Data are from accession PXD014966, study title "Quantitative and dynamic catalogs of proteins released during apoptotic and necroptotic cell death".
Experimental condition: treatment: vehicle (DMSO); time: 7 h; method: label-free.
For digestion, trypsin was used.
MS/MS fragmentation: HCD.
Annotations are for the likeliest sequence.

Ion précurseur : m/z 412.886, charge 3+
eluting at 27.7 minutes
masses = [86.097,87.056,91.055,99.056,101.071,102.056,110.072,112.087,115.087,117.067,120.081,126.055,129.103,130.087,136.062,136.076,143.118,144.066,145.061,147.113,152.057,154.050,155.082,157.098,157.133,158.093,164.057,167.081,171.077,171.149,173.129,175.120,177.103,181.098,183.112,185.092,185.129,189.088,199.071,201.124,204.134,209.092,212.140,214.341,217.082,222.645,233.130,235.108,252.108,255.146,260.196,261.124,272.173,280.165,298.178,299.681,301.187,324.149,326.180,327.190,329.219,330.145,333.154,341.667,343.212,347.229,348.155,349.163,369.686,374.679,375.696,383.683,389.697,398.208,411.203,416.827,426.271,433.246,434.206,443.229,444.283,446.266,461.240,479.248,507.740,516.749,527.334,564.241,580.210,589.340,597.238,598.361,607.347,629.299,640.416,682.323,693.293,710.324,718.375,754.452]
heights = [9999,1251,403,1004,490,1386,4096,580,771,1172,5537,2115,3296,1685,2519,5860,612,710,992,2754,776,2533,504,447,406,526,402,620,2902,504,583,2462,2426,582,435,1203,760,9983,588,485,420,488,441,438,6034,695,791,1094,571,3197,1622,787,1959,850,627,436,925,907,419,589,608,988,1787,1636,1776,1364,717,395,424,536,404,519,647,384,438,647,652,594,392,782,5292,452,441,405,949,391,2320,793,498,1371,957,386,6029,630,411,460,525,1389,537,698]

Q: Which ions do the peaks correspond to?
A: 86.10 = imm L/I, 87.06 = imm N, 110.07 = imm H, 112.09 = imm R-NH3, 117.07 = a2, 145.06 = b2, 158.09 = y1-NH3, 175.12 = y1, 255.15 = y2-NH3, 272.17 = y2, 326.18 = y3-NH3, 343.21 = y3, 446.27 = y8^2, 527.33 = y5, 580.21 = b6-NH3, 597.24 = b6, 640.42 = y6, 693.29 = b7-NH3, 710.32 = b7, 754.45 = y7

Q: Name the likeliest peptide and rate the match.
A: {"GSSNHNLLAAPR": 0.99}

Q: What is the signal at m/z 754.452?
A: At m/z 754.452 the ion is y7, which denotes the last 7 residues (NLLAAPR), charge 1+.

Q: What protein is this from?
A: Conserved oligomeric Golgi complex subunit 7 (COG7, P83436), residues 557 to 568.

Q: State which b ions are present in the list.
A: b2, b6 and b7.

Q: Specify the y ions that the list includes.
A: y1, y2, y3, y5, y6, y7 and y8.